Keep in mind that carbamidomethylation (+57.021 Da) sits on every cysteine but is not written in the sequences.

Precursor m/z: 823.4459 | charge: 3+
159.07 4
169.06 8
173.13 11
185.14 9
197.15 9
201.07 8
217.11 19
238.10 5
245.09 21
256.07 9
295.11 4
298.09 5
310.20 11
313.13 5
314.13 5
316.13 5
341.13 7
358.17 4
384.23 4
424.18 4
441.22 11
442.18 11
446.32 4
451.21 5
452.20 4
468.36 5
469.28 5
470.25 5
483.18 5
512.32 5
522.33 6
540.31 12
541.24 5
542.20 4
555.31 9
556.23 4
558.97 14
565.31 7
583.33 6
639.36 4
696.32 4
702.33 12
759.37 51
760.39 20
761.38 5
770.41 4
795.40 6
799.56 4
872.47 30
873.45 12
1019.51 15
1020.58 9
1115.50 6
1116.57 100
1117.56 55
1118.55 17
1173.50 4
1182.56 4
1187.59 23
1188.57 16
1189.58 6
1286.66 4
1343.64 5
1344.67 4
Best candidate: ATTPVIMVGPGTGVAPFIGFIQER[+10.0083]
Estimated probability: 99%
Elemental formula: C107[13C]6H180N24[15N]4O31S; From protein: NADPH--cytochrome P450 reductase (POR, P16435); Position in protein: 524-547; Protein's organism: Homo sapiens; Order not fixed by the main ion series: A1-T2, T3-V5, M7-T12, Q22-E23
Identified fragments: 185.14 -> y1, 442.18 -> y3, 555.31 -> y4, 702.33 -> y5, 759.37 -> y6, 872.47 -> y7, 1019.51 -> y8, 1116.57 -> y9, 558.97 -> y9^2, 1187.59 -> y10, 1286.66 -> y11, 1343.64 -> y12, 173.13 -> b2, 470.25 -> b5, 583.33 -> b6, 1182.56 -> b13, 424.18 -> y3-18, 256.07 -> b3-18, 565.31 -> b6-18, 696.32 -> b7-18, 795.40 -> b8-18, 556.23 -> y4 iso1, 760.39 -> y6 iso1, 873.45 -> y7 iso1, 1020.58 -> y8 iso1, 1117.56 -> y9 iso1, 1188.57 -> y10 iso1, 1344.67 -> y12 iso1

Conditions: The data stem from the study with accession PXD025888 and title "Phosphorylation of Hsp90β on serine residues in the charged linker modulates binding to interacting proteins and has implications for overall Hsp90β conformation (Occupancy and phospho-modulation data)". The analysed material came from Homo sapiens. What were the spectra measured on? Orbitrap Fusion. Fragment tolerance: 0.5 m/z.